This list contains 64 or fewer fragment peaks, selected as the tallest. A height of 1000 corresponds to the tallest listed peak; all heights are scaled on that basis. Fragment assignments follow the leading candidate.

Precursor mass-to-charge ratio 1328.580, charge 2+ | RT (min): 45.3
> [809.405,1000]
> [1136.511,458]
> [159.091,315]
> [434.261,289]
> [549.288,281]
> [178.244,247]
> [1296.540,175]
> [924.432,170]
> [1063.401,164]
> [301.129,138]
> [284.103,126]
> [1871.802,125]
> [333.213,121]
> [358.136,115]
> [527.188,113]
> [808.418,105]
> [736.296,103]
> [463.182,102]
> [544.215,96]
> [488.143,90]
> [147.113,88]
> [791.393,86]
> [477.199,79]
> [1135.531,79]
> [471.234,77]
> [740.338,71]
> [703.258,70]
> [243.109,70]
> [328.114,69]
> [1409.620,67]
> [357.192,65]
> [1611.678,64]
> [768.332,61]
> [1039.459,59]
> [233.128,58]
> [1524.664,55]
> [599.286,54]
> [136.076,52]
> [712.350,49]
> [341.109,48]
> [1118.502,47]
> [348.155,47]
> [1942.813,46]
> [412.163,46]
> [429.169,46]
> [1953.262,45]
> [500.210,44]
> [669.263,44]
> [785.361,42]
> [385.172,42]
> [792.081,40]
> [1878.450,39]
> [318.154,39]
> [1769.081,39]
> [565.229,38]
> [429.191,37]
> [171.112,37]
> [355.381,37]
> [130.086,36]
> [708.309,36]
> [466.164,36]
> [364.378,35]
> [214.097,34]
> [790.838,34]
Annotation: 147.113 -> y1 +K, 333.213 -> y3 +SV, 434.261 -> y4 +T, 549.288 -> y5 +N(+0.98), 712.350 -> y6 +Y, 809.405 -> y7 +P, 924.432 -> y8 +D, 1039.459 -> y9 +D, 1136.511 -> y10 +P, 1296.540 -> y11 +C(+57.02), 1409.620 -> y12 +L, 1524.664 -> y13 +D, 1611.678 -> y14 +S, 1871.802 -> y16 +PY, 171.112 -> b2 +AV, 357.192 -> b3 +W, 471.234 -> b4 +N, 785.361 -> b7 +QDA, 130.086 -> y1-NH3, 791.393 -> y7-H2O, 1118.502 -> y10-H2O, 768.332 -> b7-NH3, 243.109 -> internal NQ, 301.129 -> internal WN, 328.114 -> internal PDD, 348.155 -> internal PYS, 358.136 -> internal NQD, 429.169 -> internal NQDA, 429.191 -> internal WNQ, 463.182 -> internal PYSD, 477.199 -> internal PYN(+0.98)T, 488.143 -> internal C(+57.02)PDD, 544.215 -> internal WNQD, 703.258 -> internal PDDPYN(+0.98), 736.296 -> internal PYSDLC(+57.02), 136.076 -> imm(Y), 159.091 -> imm(W)
Top candidate: AVWNQDAPYSDLC(+57.02)PDDPYN(+0.98)TSVK, probability 99%
Calculated mass: 2655.1435 Da | Bonds covered: 17 of 22 | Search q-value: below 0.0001 | Precursor neutral mass: 2655.145 Da | Residues the ladder does not order: A1-V2, Q5-A7, P8-Y9, S21-V22

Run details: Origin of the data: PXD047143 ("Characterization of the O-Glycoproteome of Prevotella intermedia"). Material from Prevotella intermedia ATCC 25611 = DSM 20706 was analysed. Recorded for this sample: strain: ATCC 25611. Enzyme used for proteolysis: trypsin. These spectra were measured on Orbitrap Fusion Lumos.